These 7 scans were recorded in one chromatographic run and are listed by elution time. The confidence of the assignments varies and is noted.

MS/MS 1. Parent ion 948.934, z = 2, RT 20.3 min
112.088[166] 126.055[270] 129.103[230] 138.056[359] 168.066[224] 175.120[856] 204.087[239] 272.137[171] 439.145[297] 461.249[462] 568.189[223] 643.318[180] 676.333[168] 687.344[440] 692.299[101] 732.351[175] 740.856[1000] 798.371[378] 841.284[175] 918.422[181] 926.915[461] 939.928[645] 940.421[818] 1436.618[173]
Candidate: ATEDEGSEQKIPEATNR with a sodium ion in place of a proton (+21.982 Da) (unlocalised) (tentative)
Peak labels: y1 (175.120); p-NH3++ (940.421); p-H2O++ (939.928); y4 (461.249); y6 (687.344); b4 (439.145); b5 (568.189); b8 (841.284); b13 (1436.618); y2-NH3 (272.137); imm. R-NH3 (112.088)

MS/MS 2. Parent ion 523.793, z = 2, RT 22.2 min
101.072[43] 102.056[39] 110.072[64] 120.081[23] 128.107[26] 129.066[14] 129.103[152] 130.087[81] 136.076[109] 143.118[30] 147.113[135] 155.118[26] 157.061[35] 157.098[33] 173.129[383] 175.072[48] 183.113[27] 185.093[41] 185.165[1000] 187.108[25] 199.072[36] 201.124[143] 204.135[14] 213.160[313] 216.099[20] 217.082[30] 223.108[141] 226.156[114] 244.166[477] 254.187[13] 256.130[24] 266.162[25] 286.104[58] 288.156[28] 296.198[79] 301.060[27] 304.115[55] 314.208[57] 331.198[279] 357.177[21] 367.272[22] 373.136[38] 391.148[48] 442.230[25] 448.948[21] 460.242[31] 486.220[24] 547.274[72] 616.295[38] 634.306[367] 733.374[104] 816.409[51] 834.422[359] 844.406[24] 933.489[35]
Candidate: LVTVSSESPK (confident)
Intensity explained: 86% | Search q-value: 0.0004 | Species: Equus caballus
Peak labels: a2 (185.165); y2 (244.166); internal VT-CO (173.129); y6 (634.306); y8 (834.422); b2 (213.160); y3 (331.198); y1-H2O (129.103); internal VT (201.124); y1 (147.113); y2-H2O (226.156); y7 (733.374); y1-NH3 (130.087); b3-H2O (296.198); y5 (547.274); internal SSE-H2O (286.104); b3 (314.208); internal SSE (304.115); y8-H2O (816.409); internal SS (175.072); internal SSES (391.148); internal SP (185.093); imm. E (102.056); y6-H2O (616.295); internal SE-H2O (199.072); y9 (933.489); internal SS-H2O (157.061); internal SP-CO (157.098); y4 (460.242); internal SE (217.082); internal TVS (288.156); internal VT-H2O (183.113); internal VS (187.108); y4-H2O (442.230)

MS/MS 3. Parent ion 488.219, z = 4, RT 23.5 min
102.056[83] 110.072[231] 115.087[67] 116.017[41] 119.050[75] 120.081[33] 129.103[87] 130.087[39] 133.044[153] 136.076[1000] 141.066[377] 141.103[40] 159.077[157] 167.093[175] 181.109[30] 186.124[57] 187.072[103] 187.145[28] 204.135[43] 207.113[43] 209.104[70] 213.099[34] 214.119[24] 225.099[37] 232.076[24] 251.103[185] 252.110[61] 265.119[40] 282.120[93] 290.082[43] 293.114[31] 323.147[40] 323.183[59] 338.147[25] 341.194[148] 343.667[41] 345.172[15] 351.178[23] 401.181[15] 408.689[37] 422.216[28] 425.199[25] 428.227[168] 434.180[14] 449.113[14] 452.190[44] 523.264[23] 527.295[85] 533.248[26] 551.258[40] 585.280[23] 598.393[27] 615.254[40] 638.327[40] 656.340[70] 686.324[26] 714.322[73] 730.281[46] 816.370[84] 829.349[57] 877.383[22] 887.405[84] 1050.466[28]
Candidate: ADYEAHNVYAC[+57.0215]EVSH[+57.0215]K (leaning) or ADYEAHNVYAC[+57.0215]EVSHK[+57.0215] (doubtful)
The doubt is over which residue is modified.
Peak labels (first sequence): imm. Y (136.076); imm. H (110.072); y3 (428.227); a2 (159.077); imm. C(cam) (133.044); y2 (341.194); b2 (187.072); internal SH[+57.0215] (282.120); y1-H2O (129.103); y4 (527.295); y7 (887.405); y6 (816.370); imm. E (102.056); y5 (656.340); internal AH (209.104); internal HN (252.110); y2-H2O (323.183); internal NV-CO (186.124); internal EAHN (452.190); internal C[+57.0215]E (290.082); y5-H2O (638.327); internal AHN (323.147); internal YE-CO (265.119); y1-NH3 (130.087); y6++ (408.689); internal YE (293.114); internal AH-CO (181.109); y8 (1050.466); internal AHNV (422.216); internal EAH (338.147); internal NV (214.119); internal AC[+57.0215] (232.076); internal HNV (351.178)

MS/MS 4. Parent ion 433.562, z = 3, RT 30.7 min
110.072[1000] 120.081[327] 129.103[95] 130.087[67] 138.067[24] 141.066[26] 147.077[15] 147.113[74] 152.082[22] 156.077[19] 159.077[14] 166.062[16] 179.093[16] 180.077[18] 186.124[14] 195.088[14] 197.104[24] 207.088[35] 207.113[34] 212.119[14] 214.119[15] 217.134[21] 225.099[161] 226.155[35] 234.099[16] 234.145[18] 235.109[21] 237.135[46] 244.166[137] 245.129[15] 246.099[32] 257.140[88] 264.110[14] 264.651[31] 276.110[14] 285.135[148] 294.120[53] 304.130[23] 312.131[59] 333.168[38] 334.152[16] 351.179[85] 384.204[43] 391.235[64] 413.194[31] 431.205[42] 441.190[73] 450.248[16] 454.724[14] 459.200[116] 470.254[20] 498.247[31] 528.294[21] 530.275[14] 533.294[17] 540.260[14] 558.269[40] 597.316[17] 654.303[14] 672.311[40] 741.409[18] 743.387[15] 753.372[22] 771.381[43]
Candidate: HSSFVNVHFPK (leaning)
Peak labels: imm. H (110.072); imm. F (120.081); b2 (225.099); internal HF (285.135); y2 (244.166); b4 (459.200); y1-H2O (129.103); internal HF-CO (257.140); internal NVH (351.179); y1 (147.113); b4-H2O (441.190); y1-NH3 (130.087); y3 (391.235); b3 (312.131); b3-H2O (294.120); internal VH (237.135); b7 (771.381); internal VHF (384.204); a4 (431.205); b6 (672.311); b5 (558.269); b2-H2O (207.088); y2-H2O (226.155); internal SF-CO (207.113); internal NVHF (498.247); y4++ (264.651); a2 (197.104); b7-H2O (753.372); internal SF (235.109); internal FP-CO (217.134); y4 (528.294); y6 (741.409); internal VNVH (450.248); internal FP (245.129); internal VN (214.119); a7 (743.387); b6-H2O (654.303); b5-H2O (540.260); b8++ (454.724); internal VN-CO (186.124); a5 (530.275)

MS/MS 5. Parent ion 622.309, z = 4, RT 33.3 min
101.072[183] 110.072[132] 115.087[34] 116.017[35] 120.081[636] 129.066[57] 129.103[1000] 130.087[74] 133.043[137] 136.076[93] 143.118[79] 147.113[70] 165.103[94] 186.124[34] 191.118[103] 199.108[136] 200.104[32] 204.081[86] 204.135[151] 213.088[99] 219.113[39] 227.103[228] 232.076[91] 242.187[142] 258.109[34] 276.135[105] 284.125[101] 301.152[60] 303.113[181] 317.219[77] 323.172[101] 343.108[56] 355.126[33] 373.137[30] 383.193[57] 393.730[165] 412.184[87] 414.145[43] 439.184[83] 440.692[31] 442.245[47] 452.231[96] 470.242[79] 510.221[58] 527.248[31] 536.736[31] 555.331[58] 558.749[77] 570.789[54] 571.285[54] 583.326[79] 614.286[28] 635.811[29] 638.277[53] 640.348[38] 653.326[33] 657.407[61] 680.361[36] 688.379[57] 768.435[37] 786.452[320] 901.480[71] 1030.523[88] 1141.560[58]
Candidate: LKPEPDAQC[+57.0215]AAFQEDPD[-18.0106]KFLGK (doubtful)
Peak labels: y1-H2O (129.103); imm. F (120.081); y7 (786.452); imm. Q (101.072); internal C[+57.0215]AA (303.113); y7++ (393.730); y2 (204.135); b2 (242.187); imm. C(cam) (133.043); internal PD[-18.0106]K (323.172); internal PDA (284.125); y9 (1030.523); internal PDAQ (412.184); internal PEPD (439.184); internal PD[-18.0106]KF (470.242); internal PD[-18.0106]KFL (583.326); y3 (317.219); y1-NH3 (130.087); y8 (901.480); y1 (147.113); internal PEPDA (510.221); y10-NH3 (1141.560); y10-NH3++ (571.285); y10-H2O++ (570.789); internal PEPDAQ (638.277); internal PD[-18.0106]KFLG (640.348); y7-H2O (768.435); b6 (680.361); y2-H2O (186.124); y11++ (653.326); internal QED-H2O (355.126); internal QED (373.137)

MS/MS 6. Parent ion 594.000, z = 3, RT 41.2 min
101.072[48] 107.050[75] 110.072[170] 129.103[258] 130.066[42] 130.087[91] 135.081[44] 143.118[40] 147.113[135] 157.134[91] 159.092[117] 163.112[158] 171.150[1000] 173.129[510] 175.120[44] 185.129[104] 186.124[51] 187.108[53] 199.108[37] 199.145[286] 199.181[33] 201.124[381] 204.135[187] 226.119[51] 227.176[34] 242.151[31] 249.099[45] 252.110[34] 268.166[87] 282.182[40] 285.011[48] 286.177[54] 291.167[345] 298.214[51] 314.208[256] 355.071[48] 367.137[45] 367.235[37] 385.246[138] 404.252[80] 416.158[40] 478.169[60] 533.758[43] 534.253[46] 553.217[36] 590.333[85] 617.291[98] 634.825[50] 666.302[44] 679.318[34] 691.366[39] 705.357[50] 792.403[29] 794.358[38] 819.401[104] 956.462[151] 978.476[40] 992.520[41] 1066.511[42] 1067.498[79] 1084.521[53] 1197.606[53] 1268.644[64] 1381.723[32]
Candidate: VVSILAIQHNDWLSGK (leaning)
Peak labels: a2 (171.150); internal SI-CO (173.129); internal SI (201.124); y3 (291.167); b2 (199.145); y1-H2O (129.103); internal SIL (314.208); y2 (204.135); imm. H (110.072); y8 (956.462); internal SILA (385.246); y1 (147.113); imm. W (159.092); y7 (819.401); internal LA (185.129); y1-NH3 (130.087); internal LA-CO (157.134); b3-H2O (268.166); y5 (590.333); y4 (404.252); y9-NH3 (1067.498); y11 (1268.644); b3 (286.177); y10 (1197.606); y2-NH3 (187.108); y9 (1084.521); internal ILA (298.214); y2-H2O (186.124); y6 (705.357); y11++ (634.825); imm. Q (101.072); y9-NH3++ (534.253); internal HND (367.137); y9-H2O++ (533.758); y9-H2O (1066.511); internal NDW (416.158); y12++ (691.366); internal HNDW (553.217); internal HN (252.110); internal IL (227.176); internal IL-CO (199.181); y12 (1381.723); internal IQ (242.151)

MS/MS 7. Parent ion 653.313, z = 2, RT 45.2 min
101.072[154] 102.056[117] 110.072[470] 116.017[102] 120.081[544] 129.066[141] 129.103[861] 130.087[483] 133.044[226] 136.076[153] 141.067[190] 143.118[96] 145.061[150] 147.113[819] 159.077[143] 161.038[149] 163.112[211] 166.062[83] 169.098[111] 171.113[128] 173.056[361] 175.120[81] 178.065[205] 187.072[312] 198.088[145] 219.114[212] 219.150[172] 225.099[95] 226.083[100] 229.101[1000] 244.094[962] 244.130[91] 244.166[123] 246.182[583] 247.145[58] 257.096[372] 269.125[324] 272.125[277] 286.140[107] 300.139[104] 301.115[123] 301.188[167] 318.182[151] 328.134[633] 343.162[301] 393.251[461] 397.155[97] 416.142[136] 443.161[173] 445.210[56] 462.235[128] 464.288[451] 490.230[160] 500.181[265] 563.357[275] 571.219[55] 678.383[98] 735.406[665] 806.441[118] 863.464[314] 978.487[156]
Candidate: C[+39.9949]LADGAGDVAFVK (leaning)
Peak labels: a2 (229.101); internal ADG (244.094); y1-H2O (129.103); y1 (147.113); y7 (735.406); b3 (328.134); y2 (246.182); imm. F (120.081); y1-NH3 (130.087); y3 (393.251); y4 (464.288); b2 (257.096); internal DG (173.056); y9 (863.464); internal AD (187.072); internal AGDV (343.162); internal GDV (272.125); y5 (563.357); b5 (500.181); internal AF (219.114); b4 (443.161); internal FV-CO (219.150); y10 (978.487); internal GA-CO (101.072); internal VAF (318.182); internal DG-CO (145.061); internal AD-CO (159.077); internal GA (129.066); internal VA (171.113); internal DGAG (301.115); y8 (806.441); internal DVA (286.140); a3 (300.139); a1 (116.017); y6 (678.383); internal VA-CO (143.118); internal FV (247.145); b6 (571.219)

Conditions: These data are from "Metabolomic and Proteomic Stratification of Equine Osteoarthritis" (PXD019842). The analysed material came from Equus caballus. The sample: material: synovial fluid; extract: native (no depletion). Digestion enzyme: trypsin. The instrument used was Q Exactive.